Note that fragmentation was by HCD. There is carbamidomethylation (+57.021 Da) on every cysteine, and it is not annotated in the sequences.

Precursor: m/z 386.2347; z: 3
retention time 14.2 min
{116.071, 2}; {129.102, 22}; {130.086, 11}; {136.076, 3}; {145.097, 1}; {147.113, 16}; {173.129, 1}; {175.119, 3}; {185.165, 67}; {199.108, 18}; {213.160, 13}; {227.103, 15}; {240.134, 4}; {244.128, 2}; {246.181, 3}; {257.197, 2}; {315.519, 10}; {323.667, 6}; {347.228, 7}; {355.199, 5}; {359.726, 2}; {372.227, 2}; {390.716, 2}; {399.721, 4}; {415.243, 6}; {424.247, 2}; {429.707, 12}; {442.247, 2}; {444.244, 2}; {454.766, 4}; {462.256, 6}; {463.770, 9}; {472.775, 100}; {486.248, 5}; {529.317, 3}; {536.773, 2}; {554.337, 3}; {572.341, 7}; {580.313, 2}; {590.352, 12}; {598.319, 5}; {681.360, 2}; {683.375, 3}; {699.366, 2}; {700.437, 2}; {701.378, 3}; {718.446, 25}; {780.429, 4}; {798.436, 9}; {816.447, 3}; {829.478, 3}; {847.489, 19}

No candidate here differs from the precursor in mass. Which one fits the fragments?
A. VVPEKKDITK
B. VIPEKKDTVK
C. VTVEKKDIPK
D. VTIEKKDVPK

Choose B, VIPEKKDTVK. A count of matched b and y ions gives 2 for A, 12 for B, 2 for C and 2 for D.

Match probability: 99%
Fragment annotation:
m/z 472.775: y8^2
m/z 185.165: a2
m/z 718.446: y6
m/z 129.102: y1-H2O
m/z 847.489: y7
m/z 199.108: int PE-CO
m/z 147.113: y1
m/z 227.103: int PE
m/z 213.160: b2
m/z 590.352: y5
m/z 130.086: y1-NH3
m/z 315.519: y8^3
m/z 463.770: y8-H2O^2
m/z 347.228: y3
m/z 572.341: y5-H2O
m/z 462.256: y4
m/z 415.243: y7-H2O^2
m/z 598.319: int PEKKD
m/z 355.199: int PEK
m/z 529.317: y9^2
m/z 829.478: y7-H2O
m/z 246.181: y2
m/z 257.197: int KK
m/z 244.128: int KD
m/z 699.366: int PEKKDT
m/z 700.437: y6-H2O
m/z 424.247: y7^2
m/z 359.726: y6^2
m/z 444.244: y4-H2O
m/z 372.227: int KKD